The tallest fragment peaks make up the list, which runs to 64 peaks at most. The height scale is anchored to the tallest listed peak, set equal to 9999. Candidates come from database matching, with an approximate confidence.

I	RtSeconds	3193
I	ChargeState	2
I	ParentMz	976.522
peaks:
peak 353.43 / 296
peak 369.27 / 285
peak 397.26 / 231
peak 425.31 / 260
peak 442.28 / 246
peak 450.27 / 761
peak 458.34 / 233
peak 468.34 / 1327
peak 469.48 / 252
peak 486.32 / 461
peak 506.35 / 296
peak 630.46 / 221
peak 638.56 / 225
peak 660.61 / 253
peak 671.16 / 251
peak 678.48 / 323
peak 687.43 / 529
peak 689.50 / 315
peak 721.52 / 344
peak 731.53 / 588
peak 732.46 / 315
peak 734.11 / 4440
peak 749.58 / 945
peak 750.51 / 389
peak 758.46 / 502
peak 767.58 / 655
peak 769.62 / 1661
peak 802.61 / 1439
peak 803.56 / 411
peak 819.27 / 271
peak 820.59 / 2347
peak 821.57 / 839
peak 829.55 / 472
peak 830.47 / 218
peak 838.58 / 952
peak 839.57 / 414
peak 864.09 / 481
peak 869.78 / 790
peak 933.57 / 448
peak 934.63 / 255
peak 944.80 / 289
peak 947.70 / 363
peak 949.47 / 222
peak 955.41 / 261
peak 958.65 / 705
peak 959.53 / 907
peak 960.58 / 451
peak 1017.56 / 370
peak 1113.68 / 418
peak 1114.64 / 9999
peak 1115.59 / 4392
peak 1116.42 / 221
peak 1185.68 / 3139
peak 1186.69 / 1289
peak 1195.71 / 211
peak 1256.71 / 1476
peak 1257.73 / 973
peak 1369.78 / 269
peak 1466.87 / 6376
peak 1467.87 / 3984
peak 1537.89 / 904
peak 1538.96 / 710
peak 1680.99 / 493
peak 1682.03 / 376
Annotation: {"630.46": "y6", "687.43": "y7", "758.46": "y8", "829.55": "y9", "1017.56": "y11", "1114.64": "y12", "1185.68": "y13", "1256.71": "y14", "1369.78": "y15", "1466.87": "y16", "734.11": "y16^2+", "1537.89": "y17", "769.62": "y17^2+", "819.27": "y18^2+", "869.78": "y19^2+", "486.32": "b5", "767.58": "b8", "838.58": "b9", "1680.99": "b19", "468.34": "b5-H2O", "678.48": "b7-H2O", "749.58": "b8-H2O", "820.59": "b9-H2O", "458.34": "a5", "469.48": "b5-H2O M+1", "821.57": "b9-H2O M+1", "830.47": "y9 M+1", "839.57": "b9 M+1", "1115.59": "y12 M+1", "1186.69": "y13 M+1", "1257.73": "y14 M+1", "1467.87": "y16 M+1", "1682.03": "b19 M+1"}
Top candidate: TLTVAPIAAPGMAAGSQ[Deamidated]AAPR
How sure: good
Formula: C84H142N24O27S
Theoretical neutral mass: 1951.0197 Da
Backbone bonds with an ion: 14 of 20
From protein: Uncharacterized protein (BAE27_11745, A0A1E7YKJ9)
Precursor neutral mass: 1951.029 Da
Order taken from the database: T1-L2, G11-M12, S16-A19, P20-R21

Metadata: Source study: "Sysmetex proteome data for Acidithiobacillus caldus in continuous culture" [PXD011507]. Material from Acidithiobacillus caldus was analysed. Recorded for this sample: strain: DSM 8584; genome: GCF_000175575.2; setting: axenic continuous culture, 38 °C; medium: Mackintosh basal salt medium with 5 mM potassium tetrathionate, pH 2.0. Digestion of the proteins employed trypsin. Spectra from LTQ Orbitrap Elite, fragmentation method CID. Fragment m/z values are accurate only to about 0.5.